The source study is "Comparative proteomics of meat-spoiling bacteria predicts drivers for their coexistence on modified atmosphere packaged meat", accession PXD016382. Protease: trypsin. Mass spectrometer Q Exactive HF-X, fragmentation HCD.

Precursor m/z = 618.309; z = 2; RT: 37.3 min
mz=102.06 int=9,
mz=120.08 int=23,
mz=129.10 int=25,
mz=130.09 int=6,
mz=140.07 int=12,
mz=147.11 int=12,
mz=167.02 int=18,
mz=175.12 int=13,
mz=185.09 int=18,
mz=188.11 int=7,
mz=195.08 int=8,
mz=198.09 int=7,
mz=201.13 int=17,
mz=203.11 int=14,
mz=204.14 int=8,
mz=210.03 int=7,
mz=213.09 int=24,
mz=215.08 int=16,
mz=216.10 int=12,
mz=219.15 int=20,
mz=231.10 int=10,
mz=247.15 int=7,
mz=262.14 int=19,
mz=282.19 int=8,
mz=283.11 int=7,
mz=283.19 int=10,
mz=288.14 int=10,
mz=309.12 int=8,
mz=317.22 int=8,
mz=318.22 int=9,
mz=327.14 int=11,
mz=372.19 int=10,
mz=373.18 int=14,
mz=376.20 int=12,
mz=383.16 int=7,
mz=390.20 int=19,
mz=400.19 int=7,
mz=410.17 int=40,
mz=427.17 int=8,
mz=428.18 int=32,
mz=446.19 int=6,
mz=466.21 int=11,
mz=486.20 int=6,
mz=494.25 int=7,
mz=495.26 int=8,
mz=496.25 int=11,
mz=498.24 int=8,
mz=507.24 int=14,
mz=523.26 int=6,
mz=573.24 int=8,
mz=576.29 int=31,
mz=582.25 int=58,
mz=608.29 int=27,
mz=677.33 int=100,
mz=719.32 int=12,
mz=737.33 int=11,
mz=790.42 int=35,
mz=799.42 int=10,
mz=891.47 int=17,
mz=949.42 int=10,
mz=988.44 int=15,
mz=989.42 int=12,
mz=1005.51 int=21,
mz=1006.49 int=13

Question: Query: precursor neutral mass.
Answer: 1234.603 Da, i.e. (m/z − 1.00728) × 2.

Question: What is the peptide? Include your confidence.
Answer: ETNTITWQDK 99%

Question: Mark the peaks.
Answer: 102.06 (a(1)) | 129.10 (y(1)-18) | 130.09 (y(1)-17) | 147.11 (y(1)) | 188.11 (int(TN-28)) | 198.09 (int(TN-18)) | 203.11 (a(2)) | 213.09 (b(2)-18) | 216.10 (int(TN)) | 231.10 (b(2)) | 262.14 (y(2)) | 288.14 (int(TW)) | 327.14 (b(3)-18) | 372.19 (y(3)-18) | 373.18 (y(3)-17) | 390.20 (y(3)) | 428.18 (b(4)-18) | 446.19 (b(4)) | 494.25 (y(8)-18^2) | 576.29 (y(4)) | 677.33 (y(5)) | 790.42 (y(6)) | 891.47 (y(7)) | 1005.51 (y(8))

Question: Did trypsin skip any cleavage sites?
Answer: Zero missed sites.

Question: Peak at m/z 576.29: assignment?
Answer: mz=576.29; ion=y(4); description=the last 4 residues (WQDK), charge 1+

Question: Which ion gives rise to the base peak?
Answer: What appears at m/z 677.33 is y(5), namely the last 5 residues (TWQDK), charge 1+.

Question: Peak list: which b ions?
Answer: b2 and b4.